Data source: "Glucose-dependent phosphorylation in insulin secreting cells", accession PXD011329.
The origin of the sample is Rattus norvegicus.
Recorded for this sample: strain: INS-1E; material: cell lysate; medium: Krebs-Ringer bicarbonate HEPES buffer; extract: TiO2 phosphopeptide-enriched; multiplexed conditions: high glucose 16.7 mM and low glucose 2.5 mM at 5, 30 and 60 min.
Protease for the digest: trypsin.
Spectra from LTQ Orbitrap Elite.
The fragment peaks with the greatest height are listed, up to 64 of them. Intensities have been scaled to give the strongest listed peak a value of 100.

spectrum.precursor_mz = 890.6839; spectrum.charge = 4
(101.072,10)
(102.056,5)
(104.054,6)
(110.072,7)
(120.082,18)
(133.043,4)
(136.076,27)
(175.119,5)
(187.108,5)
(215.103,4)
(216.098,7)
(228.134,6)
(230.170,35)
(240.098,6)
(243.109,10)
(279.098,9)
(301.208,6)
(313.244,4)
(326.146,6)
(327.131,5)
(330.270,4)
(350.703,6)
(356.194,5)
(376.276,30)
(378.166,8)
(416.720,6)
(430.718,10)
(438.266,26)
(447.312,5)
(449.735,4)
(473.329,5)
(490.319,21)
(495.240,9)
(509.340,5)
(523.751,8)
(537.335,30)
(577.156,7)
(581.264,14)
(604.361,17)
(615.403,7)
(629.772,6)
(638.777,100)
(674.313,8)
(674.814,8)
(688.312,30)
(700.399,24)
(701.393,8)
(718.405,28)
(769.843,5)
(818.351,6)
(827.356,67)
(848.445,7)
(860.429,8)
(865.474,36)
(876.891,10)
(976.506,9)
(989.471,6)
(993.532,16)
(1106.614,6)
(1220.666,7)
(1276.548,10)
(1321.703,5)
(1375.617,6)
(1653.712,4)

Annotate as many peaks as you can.
101.07: imm. Q, 102.06: imm. E, 104.05: imm. M, 110.07: imm. H, 120.08: imm. F, 133.04: imm. C(cam), 136.08: imm. Y, 187.11: internal DV-CO, 215.10: internal DV, 216.10: internal TN, 228.13: internal LN, 230.17: whole tag, 243.11: internal NQ, 279.10: internal YD, 301.21: b1, 350.70: b4++, 356.19: internal LNQ, 376.28: y1, 378.17: internal DVY, 430.72: b5++, 438.27: b2, 490.32: y2, 495.24: b6++, 509.34: a3, 523.75: b7++, 537.34: b3, 581.26: b8++, 604.36: y3, 629.77: b9-H2O++, 638.78: b9++, 688.31: b10++, 700.40: b4, 718.41: y4, 769.84: b11++, 818.35: b12-H2O++, 827.36: b12++, 848.45: y5-NH3, 860.43: b5, 865.47: y5, 876.89: b13++, 976.51: y6-NH3, 989.47: b6, 993.53: y6, 1106.61: y7, 1220.67: y8, 1276.55: b9, 1321.70: y9, 1375.62: b10, 1653.71: b12

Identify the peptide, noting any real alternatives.
(tmt)-AHVYC(cam)EGDDVYDVMLNQTNLQFNNNK(tmt)
ID confidence: firm, 99%

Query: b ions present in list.
b1, b2, b3, b4, b5, b6, b7, b8, b9, b10, b11, b12 and b13.

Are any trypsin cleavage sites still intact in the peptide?
No.

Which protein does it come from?
Poly [ADP-ribose] polymerase (Parp2, A0ABK0L6J2), residues 84 to 109.